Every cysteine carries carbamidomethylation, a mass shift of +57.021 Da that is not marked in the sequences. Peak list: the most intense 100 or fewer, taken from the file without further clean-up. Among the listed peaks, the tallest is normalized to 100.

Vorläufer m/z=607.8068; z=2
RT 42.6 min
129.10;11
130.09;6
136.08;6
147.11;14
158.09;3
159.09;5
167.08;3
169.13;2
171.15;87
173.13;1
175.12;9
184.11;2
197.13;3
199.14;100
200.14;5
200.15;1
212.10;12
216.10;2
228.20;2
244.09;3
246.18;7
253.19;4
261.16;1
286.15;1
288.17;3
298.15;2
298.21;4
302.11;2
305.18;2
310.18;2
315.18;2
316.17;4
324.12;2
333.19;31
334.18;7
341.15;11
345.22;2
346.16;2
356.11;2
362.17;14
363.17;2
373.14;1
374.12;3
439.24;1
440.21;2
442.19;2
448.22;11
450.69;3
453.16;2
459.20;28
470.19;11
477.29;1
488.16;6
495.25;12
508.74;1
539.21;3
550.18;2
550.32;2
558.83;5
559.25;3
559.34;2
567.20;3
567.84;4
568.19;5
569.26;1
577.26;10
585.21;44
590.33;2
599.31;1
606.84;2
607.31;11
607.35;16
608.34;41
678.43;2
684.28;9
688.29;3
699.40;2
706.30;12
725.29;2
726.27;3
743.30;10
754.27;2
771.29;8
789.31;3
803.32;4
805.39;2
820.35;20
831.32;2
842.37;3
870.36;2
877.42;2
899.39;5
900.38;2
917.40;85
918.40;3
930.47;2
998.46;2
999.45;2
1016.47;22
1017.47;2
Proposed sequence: VVVPNEEDWK
How sure: high
Formula: C55H83N13O18 | Error: +0.9 ppm | Explained intensity: 71% | Bond coverage: 8 of 9 | Species: Homo sapiens | Order taken from the database: none
What each peak is: y1-H2O (129.10) | y1-NH3 (130.09) | y1 (147.11) | immonium W (159.09) | internal-VP-CO (169.13) | a2 (171.15) | internal-PN-CO (184.11) | internal-VP (197.13) | b2 (199.14) | b2 isotope (200.15) | internal-PN (212.10) | internal-NE-CO (216.10) | internal-NE (244.09) | b3 (298.21) | internal-DW (302.11) | y2-H2O (315.18) | y2-NH3 (316.17) | y2 (333.19) | internal-PNE (341.15) | internal-EED-H2O (356.11) | internal-NEE (373.14) | internal-EED (374.12) | internal-VPNE (440.21) | y3 (448.22) | y7-NH3^2 (450.69) | y7^2 (459.20) | internal-PNEE (470.19) | internal-NEED (488.16) | y8^2 (508.74) | y4-H2O (559.25) | y4 (577.26) | internal-PNEED (585.21) | y5-H2O (688.29) | y5 (706.30) | internal-PNEEDW (771.29) | y6-NH3 (803.32) | y6 (820.35) | y7-H2O (899.39) | y7-NH3 (900.38) | y7 (917.40) | y7 isotope (918.40) | y8-H2O (998.46) | y8-NH3 (999.45) | y8 (1016.47) | y8 isotope (1017.47)

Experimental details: Source species: Homo sapiens. Sample details: clinical group: histologically normal; time: adult; material: CD4+ T cells; extract: basic reversed-phase peptide fractionation; method: basic reversed-phase fractionation, LTQ Orbitrap Elite; fraction: 15. Fragmentation technique: HCD.